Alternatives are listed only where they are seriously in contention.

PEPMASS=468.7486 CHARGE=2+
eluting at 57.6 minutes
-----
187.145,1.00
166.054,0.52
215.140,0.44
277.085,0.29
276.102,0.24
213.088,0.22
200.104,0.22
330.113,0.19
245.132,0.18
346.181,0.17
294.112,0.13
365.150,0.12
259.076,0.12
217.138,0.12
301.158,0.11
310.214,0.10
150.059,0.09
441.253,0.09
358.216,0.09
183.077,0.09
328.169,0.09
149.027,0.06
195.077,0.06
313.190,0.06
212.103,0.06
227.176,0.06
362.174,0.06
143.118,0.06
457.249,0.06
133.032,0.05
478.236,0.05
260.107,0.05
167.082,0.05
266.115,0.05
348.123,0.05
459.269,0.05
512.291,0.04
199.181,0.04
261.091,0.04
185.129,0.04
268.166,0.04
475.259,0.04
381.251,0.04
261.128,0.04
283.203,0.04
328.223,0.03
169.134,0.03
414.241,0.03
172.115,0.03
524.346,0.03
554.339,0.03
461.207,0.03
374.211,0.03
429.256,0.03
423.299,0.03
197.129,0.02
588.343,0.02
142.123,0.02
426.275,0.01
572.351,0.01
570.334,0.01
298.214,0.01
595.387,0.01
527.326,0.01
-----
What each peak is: 187.145 a2; 166.054 y1; 215.140 b2; 277.085 y2-NH3; 276.102 y2-H2O; 200.104 int. AQ; 245.132 int. LM; 346.181 b3; 294.112 y2; 365.150 y3; 217.138 int. LM-CO; 441.253 b4-H2O; 358.216 int. LML; 328.169 b3-H2O; 313.190 int. LAQ; 227.176 int. LL; 478.236 y4; 348.123 y3-NH3; 459.269 b4; 199.181 int. LL-CO; 185.129 int. LA; 554.339 b5-H2O; 461.207 y4-NH3; 429.256 int. MLLA; 197.129 b2-H2O; 426.275 int. LLAQ; 572.351 b5; 298.214 int. LLA
What it could be:
  TLMLLAQM(+15.99)	0.99
Formula: C40H73N9O12S2
Monoisotopic mass: 935.4820 Da
Cleavages seen: 6 of 7
Precursor neutral mass: 935.483 Da

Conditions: Origin (species): Homo sapiens. The technique used to fragment the peptides was HCD.